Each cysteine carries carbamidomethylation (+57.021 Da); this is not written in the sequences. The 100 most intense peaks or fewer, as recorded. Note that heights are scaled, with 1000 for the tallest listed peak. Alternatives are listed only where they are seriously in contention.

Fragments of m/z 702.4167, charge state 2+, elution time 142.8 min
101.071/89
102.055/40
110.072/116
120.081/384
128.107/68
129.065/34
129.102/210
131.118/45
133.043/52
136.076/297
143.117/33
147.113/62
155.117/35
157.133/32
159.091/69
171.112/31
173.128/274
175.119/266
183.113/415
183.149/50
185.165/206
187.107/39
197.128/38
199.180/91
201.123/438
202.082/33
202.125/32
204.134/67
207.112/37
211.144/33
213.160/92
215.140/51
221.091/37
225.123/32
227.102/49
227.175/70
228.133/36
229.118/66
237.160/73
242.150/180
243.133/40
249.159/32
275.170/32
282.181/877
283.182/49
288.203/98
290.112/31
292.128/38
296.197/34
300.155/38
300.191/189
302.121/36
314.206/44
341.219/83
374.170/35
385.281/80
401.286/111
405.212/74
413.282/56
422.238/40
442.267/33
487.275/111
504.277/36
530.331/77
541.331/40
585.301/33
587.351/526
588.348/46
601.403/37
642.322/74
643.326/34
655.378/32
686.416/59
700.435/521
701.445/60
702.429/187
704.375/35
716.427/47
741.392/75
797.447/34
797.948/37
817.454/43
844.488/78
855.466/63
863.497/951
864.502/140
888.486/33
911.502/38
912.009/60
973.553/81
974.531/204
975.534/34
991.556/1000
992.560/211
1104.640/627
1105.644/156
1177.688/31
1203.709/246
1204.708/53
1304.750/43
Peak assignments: 991.556 y8 | 863.497 y7 | 282.181 b3-H2O | 1104.640 y9 | 587.351 y5 | 700.435 y6 | 201.123 b2 | 183.113 b2-H2O | 136.076 imm. Y | 173.128 a2 | 175.119 y1 | 1203.709 y10 | 992.560 y8 isotope | 185.165 VI-CO internal | 974.531 y8-NH3 | 300.191 b3 | 242.150 IQ internal | 1105.644 y9 isotope | 864.502 y7 isotope | 401.286 y3 | 487.275 y8-H2O++ | 288.203 y2 | 213.160 VI internal | 199.180 LL-CO internal | 101.071 imm. Q | 341.219 VIQ internal | 973.553 y8-H2O | 530.331 y4 | 405.212 IQY internal | 227.175 LL internal | 701.445 y6 isotope | 1204.708 y10 isotope | 215.140 EL-CO internal | 283.182 b3-H2O isotope | 314.206 TVI internal | 1304.750 y11 | 102.055 imm. E | 243.133 EL internal | 541.331 b5 | 300.155 IGE internal | 292.128 QY internal | 975.534 y8-NH3 isotope | 296.197 TVI-H2O internal | 442.267 TVIQ internal | 143.117 IG-CO internal | 202.125 b2 isotope | 225.123 EL-H2O internal | 171.112 IG internal
Proposed peptide: VTVIQYIGELLR (0.99)
Modifications: none; Taxon: Mus musculus; Precursor neutral mass: 1402.819 Da; Specificity: one end was not made by the enzyme; Stretches of unproven order: none

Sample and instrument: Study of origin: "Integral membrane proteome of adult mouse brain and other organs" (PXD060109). The sample was sourced from Mus musculus. The sample: genotype: wild type; material: kidney; extract: integral membrane fraction (carbonate-extracted); time: adult. Proteolysis was carried out with trypsin.